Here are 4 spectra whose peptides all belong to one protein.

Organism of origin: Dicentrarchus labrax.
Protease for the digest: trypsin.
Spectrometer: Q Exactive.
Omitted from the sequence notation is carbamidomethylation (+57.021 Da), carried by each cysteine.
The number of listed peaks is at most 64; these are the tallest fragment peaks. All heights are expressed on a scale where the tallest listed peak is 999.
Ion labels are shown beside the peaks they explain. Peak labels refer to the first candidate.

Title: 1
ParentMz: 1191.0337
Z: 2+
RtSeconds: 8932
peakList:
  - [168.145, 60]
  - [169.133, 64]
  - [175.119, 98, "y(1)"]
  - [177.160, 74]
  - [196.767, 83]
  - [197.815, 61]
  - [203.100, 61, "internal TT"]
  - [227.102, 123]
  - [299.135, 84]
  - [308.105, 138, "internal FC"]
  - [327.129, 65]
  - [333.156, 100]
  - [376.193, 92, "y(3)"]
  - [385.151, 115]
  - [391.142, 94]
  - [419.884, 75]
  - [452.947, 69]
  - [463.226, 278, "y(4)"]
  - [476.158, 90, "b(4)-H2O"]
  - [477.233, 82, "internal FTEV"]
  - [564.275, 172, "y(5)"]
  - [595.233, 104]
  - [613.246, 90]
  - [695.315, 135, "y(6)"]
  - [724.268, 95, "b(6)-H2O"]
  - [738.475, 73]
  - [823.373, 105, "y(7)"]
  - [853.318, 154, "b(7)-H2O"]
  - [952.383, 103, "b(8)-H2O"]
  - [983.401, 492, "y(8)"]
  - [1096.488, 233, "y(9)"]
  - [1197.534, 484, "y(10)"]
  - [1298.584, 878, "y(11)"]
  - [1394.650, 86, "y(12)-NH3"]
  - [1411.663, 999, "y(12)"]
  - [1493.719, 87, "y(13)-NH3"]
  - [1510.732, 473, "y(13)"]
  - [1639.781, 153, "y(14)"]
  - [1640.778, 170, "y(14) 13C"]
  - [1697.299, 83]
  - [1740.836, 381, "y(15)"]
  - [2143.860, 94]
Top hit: EGFCFTEVLTTLCQMTSSNR (confidence 0.99)

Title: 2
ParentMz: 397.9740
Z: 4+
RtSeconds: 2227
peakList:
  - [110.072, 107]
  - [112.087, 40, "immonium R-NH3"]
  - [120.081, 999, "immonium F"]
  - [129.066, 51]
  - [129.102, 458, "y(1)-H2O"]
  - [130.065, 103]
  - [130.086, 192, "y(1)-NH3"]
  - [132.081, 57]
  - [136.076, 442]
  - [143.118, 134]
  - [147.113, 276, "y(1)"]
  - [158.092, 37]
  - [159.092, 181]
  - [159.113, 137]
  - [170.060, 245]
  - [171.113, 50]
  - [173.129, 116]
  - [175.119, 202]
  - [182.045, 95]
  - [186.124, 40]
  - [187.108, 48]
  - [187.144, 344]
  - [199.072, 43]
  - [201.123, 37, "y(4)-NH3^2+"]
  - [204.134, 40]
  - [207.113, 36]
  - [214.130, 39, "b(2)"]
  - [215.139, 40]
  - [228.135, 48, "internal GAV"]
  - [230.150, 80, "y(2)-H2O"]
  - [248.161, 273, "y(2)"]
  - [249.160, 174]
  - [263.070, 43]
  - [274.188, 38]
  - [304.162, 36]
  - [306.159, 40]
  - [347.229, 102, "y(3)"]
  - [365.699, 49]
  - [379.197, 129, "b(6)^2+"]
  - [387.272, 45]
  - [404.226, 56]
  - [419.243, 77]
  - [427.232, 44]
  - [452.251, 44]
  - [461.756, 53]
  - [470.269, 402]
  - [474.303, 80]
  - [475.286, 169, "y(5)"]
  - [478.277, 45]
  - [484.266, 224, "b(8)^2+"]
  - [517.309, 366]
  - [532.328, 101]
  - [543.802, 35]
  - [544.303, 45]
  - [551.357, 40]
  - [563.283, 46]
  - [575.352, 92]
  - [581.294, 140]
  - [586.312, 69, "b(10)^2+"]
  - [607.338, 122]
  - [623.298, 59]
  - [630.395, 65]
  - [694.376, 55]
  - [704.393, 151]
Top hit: RGQCVRPLFGAVTK (confidence 0.99)

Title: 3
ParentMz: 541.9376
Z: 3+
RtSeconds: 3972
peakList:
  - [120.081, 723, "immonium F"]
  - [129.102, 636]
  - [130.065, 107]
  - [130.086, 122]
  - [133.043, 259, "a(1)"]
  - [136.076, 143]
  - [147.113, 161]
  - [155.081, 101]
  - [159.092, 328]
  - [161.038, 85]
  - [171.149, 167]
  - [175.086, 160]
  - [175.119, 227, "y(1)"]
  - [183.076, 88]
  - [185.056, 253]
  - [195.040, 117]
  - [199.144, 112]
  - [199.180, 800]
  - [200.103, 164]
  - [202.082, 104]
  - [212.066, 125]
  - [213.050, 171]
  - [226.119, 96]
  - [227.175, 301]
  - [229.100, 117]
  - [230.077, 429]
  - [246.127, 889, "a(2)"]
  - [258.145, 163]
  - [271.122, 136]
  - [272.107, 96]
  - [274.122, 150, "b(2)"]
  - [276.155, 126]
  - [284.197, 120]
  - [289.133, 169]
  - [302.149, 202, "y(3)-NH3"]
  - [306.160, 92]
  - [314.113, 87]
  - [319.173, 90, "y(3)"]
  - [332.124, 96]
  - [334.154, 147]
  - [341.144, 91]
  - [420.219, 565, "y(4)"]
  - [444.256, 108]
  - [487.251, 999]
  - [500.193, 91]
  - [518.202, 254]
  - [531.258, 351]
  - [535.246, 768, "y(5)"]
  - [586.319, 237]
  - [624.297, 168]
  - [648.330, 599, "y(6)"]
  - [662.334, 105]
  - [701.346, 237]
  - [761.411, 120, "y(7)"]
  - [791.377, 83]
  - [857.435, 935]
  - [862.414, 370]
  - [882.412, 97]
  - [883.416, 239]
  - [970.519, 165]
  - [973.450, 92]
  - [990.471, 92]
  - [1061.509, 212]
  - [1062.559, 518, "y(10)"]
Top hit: CICKPGFLLDTSGR (confidence 0.99)

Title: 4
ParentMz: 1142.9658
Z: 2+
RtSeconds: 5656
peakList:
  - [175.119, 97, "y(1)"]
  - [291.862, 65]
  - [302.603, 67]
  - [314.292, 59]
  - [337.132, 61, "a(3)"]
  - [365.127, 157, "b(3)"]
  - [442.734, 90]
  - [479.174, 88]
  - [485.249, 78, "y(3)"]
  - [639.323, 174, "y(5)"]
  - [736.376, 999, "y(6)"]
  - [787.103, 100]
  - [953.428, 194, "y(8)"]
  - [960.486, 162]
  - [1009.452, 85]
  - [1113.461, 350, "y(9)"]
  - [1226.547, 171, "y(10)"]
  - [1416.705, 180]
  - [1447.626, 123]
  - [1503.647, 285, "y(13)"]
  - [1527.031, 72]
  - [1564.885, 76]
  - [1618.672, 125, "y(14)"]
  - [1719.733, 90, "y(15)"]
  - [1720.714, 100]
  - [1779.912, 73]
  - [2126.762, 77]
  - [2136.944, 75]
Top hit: FGCSNTDGGYLCGCPPGYFR (confidence 0.99)

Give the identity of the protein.
Fibrillin-1 (fbn1, A0A8P4KN02).